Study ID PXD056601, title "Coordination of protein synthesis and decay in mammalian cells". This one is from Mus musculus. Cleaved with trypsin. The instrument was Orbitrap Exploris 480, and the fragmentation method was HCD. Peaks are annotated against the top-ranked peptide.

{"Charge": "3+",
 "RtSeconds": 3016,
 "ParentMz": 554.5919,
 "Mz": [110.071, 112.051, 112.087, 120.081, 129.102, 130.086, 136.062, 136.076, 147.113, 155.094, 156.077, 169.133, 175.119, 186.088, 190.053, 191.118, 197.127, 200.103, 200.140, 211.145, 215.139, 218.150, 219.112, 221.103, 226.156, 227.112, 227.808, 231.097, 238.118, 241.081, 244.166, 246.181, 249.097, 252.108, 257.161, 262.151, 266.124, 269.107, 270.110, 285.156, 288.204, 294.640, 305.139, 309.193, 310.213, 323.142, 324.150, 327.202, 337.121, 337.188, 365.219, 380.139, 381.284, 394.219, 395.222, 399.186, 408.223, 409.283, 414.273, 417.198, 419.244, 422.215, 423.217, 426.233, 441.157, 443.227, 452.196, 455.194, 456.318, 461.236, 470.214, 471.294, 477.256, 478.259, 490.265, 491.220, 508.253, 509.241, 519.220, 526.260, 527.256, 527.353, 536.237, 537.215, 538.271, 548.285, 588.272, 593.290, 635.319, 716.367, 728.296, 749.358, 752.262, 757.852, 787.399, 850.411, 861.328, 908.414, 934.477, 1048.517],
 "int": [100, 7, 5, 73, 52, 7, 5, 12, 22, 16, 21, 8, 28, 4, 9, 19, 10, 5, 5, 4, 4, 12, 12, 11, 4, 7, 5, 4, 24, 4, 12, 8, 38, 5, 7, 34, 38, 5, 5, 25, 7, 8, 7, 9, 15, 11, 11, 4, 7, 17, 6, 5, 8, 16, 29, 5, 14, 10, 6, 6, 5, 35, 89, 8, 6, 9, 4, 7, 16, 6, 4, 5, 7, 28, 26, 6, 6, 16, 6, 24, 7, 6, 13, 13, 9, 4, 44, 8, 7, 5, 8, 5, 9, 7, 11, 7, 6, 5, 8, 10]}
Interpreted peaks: 175.12 y1 +R, 262.15 y2 +S, 491.22 y4 +ND, 588.27 y5 +P, 294.64 y5^2+, 716.37 y6 +K, 787.40 y7 +A, 934.48 y8 +F, 1048.52 y9 +N, 593.29 y10^2+ +H, 757.85 y13^2+ +AEE, 219.11 b2 +FA, 728.30 b6, 191.12 a2, 470.21 int(HNFA), 110.07 imm(H), 112.09 imm(R-NH3), 120.08 imm(F)
Candidate: FAEEHNFAKPNDSR
Chance of being right: 99%
Mods: none; Chemical formula: C72H104N22O24; Calculated mass: 1660.7594 Da; Backbone bonds with an ion: 11 of 13; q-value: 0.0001; Protein: Probable tRNA(His) guanylyltransferase (Thg1l, Q9CY52); Residues: 65-78; Species: Mus musculus; Precursor neutral mass: 1660.754 Da